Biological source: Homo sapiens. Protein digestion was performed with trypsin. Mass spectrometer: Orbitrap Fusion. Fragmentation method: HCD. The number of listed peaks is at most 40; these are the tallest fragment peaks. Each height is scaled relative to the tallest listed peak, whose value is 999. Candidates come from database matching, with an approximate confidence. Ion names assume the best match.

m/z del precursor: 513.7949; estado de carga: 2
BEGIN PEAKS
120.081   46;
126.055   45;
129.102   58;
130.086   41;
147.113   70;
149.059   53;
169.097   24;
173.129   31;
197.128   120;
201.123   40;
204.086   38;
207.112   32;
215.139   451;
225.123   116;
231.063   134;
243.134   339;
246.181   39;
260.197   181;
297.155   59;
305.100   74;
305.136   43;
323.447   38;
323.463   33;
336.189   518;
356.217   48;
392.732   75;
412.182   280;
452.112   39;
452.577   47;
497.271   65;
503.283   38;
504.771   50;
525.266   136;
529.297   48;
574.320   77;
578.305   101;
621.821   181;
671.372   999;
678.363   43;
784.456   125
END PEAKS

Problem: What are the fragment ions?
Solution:
| m/z | ion |
|---|---|
| 147.11 | y1+ |
| 260.20 | y2+ |
| 503.28 | y4+ |
| 574.32 | y5+ |
| 671.37 | y6+ |
| 336.19 | y6++ |
| 784.46 | y7+ |
| 392.73 | y7++ |
| 243.13 | b2+ |
| 356.22 | b3+ |
| 129.10 | y1-H2O+ |
| 130.09 | y1-NH3+ |
| 225.12 | b2-H2O+ |
| 215.14 | a2+ |
| 169.10 | internal-PA |
| 297.16 | internal-PAQ |
| 412.18 | internal-PAQD |
| 525.27 | internal-PAQDI |

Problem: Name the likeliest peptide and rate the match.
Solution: ELLPAQDIK [0.99]

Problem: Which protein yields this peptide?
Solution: Complement factor B (CFB, P00751), residues 621 to 629.

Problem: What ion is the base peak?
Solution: The peak at m/z 671.372 belongs to y6+, i.e. the last 6 residues (PAQDIK), charge 1+.

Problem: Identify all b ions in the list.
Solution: b2 and b3.

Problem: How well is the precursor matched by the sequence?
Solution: The theoretical value, m/z 513.7951, yields a relative error of -0.5 ppm.